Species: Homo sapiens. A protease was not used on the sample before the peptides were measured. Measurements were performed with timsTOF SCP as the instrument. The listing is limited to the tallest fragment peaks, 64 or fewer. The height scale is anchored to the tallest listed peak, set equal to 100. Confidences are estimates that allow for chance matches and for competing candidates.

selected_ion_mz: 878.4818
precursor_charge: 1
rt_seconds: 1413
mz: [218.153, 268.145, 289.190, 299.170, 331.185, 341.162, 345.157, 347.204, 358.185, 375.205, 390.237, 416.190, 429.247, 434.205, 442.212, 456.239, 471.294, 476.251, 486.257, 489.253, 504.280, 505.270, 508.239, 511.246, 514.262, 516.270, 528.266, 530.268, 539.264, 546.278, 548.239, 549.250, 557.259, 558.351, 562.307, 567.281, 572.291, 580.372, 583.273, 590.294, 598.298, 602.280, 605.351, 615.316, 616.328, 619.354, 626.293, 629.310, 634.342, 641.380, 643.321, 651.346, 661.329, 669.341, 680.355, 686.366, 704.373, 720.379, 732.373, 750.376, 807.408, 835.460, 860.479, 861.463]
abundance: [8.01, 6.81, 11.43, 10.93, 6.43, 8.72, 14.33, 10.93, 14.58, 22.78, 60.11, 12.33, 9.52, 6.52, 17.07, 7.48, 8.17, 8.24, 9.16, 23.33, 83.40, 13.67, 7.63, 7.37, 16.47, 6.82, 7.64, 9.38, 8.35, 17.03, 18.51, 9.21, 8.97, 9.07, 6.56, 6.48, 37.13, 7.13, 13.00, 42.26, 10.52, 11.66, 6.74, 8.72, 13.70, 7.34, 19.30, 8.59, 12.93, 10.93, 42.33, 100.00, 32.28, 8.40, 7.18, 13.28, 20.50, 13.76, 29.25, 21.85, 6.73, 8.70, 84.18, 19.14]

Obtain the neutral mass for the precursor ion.
Applying (m/z − 1.00728) × 1 yields 877.475 Da.

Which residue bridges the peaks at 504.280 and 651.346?
Observed difference: 147.066. Matching residue: phenylalanine (F). Residue mass: 147.068.

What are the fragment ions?
y2 +AK at 218.153, y3 +A at 289.190, y4 +T at 390.237, y6 +GG at 504.280, y7 +F at 651.346, b3 +NLF at 375.205, b5 +GG at 489.253, b6 +T at 590.294, b7 +A at 661.329, b8 +A at 732.373, y5-H2O at 429.247, y6-H2O at 486.257, y7-NH3 at 634.342, b6-H2O at 572.291, b7-H2O at 643.321, a3 at 347.204, a6 at 562.307, a8 at 704.373, parent-H2O at 860.479, parent-NH3 at 861.463

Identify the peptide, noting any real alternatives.
  NLFGGTAAK (secure, 99%)

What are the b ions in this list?
b3, b5, b6, b7 and b8.

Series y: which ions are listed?
y2, y3, y4, y6 and y7.

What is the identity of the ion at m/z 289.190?
The ion y3 gives the peak at m/z 289.190; it corresponds to the last 3 residues (AAK), charge 1+.

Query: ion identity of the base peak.
m/z 651.346 represents y7, namely the last 7 residues (FGGTAAK), charge 1+.